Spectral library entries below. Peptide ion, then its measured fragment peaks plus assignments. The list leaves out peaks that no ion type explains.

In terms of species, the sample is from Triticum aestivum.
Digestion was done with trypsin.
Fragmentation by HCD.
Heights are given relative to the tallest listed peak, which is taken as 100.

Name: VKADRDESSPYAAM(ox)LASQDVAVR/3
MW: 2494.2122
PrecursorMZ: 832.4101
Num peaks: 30
136.077 21 Imm-Y
175.119 51 y1
233.132 21 int(M(ox)L-CO)
261.127 15 int(M(ox)L)
274.189 11 y2
290.116 9 int(AAM(ox))
332.161 16 int(PYA)
345.228 19 y3
444.297 20 y4
534.266 8 b10-H2O^2+
543.265 9 b10^2+
559.323 12 y5
624.801 17 b11^2+
660.314 39 b12^2+
687.369 25 y6
695.835 44 b13^2+
769.362 27 b14^2+
774.411 80 y7
814.396 11 b7
845.447 100 y8
958.537 64 y9
970.474 18 b9-H2O
971.443 12 b9-NH3
988.471 30 b9
1041.574 18 y10-CH4SO
1102.533 10 b21-H2O^2+
1105.569 17 y10
1248.596 11 b11
1249.604 12 b11 isotope
1390.650 17 b13
Assignment confidence: 95%

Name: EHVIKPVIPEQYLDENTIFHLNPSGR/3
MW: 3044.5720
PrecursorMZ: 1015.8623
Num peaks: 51
110.071 9 Imm-H
120.081 4 Imm-F
136.076 7 Imm-Y
169.134 9 int(PV-CO)
175.120 6 y1
197.129 27 int(PV)
227.103 6 int(PE)
237.136 3 int(HV)
249.099 22 b2-H2O
267.110 71 b2
310.214 9 int(PVI)
348.168 21 b3-H2O
355.162 15 int(PEQ)
366.178 100 b3
390.710 6 y7^2+
416.227 31 y4
438.310 10 int(VIKP)
451.268 4 a4
461.250 6 b4-H2O
464.245 4 y8^2+
479.263 23 b4
518.228 6 int(PEQY)
530.269 29 y5
607.362 6 b5
631.310 5 int(PEQYL)
635.862 4 b11^2+
643.353 21 y6
717.391 6 b12^2+
780.414 27 y7
898.553 5 b8-H2O
916.565 16 b8
927.482 35 y8
952.469 4 y16^2+
1010.199 3 precursor-NH3^3+
1040.562 12 y9
1056.518 4 y18-H2O^2+
1057.014 7 y18-NH3^2+
1065.523 30 y18^2+
1122.056 6 y19^2+
1141.608 9 y10
1211.617 5 y21-NH3^2+
1220.125 23 y21^2+
1255.667 9 y11
1270.706 4 b11
1275.658 4 y22-NH3^2+
1284.183 9 y22^2+
1340.709 4 y23^2+
1384.706 11 y12
1499.723 18 y13
1612.812 9 y14
1775.892 7 y15
Assignment confidence: 99%